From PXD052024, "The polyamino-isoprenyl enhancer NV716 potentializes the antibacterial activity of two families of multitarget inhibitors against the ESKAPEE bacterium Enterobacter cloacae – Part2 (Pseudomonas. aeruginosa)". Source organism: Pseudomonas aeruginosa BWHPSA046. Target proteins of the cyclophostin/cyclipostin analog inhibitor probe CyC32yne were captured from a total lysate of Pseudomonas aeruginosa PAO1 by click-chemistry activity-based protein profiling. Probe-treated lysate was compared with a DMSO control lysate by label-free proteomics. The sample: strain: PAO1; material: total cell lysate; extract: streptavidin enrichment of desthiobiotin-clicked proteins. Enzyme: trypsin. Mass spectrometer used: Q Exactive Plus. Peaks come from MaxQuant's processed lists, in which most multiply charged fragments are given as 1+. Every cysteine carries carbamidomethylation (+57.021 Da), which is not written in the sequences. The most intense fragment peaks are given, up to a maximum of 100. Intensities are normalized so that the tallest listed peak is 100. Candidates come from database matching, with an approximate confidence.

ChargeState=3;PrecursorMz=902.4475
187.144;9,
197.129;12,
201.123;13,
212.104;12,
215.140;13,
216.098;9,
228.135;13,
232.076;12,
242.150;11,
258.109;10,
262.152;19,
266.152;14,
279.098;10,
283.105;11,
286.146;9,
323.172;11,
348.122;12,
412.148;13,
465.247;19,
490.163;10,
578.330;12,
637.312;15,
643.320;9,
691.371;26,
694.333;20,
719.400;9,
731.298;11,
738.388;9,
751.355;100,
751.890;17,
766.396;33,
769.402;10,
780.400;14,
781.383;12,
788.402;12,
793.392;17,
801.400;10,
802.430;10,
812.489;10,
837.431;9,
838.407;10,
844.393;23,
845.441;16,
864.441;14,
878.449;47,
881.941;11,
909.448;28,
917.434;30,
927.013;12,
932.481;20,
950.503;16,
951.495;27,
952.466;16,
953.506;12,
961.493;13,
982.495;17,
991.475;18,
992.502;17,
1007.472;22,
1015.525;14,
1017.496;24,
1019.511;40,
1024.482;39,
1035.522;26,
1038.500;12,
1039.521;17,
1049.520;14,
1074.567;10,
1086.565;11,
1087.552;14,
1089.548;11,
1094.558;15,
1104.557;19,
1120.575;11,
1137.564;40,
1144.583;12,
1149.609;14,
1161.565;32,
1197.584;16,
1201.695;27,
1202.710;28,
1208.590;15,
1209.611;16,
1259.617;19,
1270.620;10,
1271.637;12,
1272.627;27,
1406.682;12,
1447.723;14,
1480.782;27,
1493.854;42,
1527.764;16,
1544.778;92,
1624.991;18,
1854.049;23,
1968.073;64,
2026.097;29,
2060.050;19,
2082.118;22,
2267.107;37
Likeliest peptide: ACEEAGLLFLGPPAAAIDAM(+15.99)GSKSAAK(+43.01)
Match confidence: 50%
Alternatives: ACEEAGLLFLGPPAAAIDAM(+15.99)GSK(+43.01)SAAK [40%]
Precursor neutral mass: 2704.321 Da
Matched peaks (top candidate): 232.08 = b2, 242.15 = internal-AGL, 258.11 = internal-EAG, 266.15 = internal-PPA, 323.17 = internal-GPPA, 490.16 = b4, 691.37 = y7, 731.30 = b7, 769.40 = y17-CH4SO^2, 801.40 = y17^2, 838.41 = y8, 844.39 = b8, 909.45 = y9, 991.48 = b9, 1024.48 = y10, 1104.56 = b10, 1137.56 = y11, 1161.57 = b11, 1208.59 = y12, 1447.72 = y15, 1480.78 = y16-CH4SO, 1527.76 = y16-NH3, 1544.78 = y16